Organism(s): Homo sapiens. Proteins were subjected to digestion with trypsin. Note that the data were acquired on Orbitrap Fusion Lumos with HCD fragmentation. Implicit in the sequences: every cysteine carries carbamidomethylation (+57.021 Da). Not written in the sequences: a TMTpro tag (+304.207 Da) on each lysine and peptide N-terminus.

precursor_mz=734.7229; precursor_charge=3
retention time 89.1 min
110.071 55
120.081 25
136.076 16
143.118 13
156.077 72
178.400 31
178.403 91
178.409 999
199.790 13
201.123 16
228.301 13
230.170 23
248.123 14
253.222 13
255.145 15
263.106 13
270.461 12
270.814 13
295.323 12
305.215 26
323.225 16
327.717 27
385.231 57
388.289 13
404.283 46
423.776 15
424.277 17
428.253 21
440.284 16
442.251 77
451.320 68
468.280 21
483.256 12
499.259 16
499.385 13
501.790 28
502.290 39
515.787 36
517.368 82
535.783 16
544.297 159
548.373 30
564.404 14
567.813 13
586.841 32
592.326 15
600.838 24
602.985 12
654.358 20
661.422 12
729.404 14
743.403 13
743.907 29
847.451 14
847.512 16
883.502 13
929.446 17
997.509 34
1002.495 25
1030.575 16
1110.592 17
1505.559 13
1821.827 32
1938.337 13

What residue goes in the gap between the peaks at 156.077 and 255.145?
Spacing 99.068 -> valine (V), residue mass 99.068.

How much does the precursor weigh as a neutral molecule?
2201.147 Da, calculated as (m/z − 1.00728) × 3.

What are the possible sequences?
VIHDNFGIVEGLM(+15.99)TTVH 99%

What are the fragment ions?
110.071 (imm. H), 120.081 (imm. F), 156.077 (y1), 255.145 (y2), 305.215 (cleaved tag), 327.717 (b3++), 385.231 (b4++), 404.283 (b1), 442.251 (b5++), 515.787 (b6++), 517.368 (b2), 535.783 (b7-NH3++), 544.297 (b7++), 592.326 (b8-NH3++), 600.838 (b8++), 743.403 (b11++), 883.502 (b5), 1002.495 (y9), 1030.575 (b6)

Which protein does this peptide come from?
Glyceraldehyde-3-phosphate dehydrogenase (GAPDH, P04406), residues 163 to 179.

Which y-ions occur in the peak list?
y1, y2 and y9.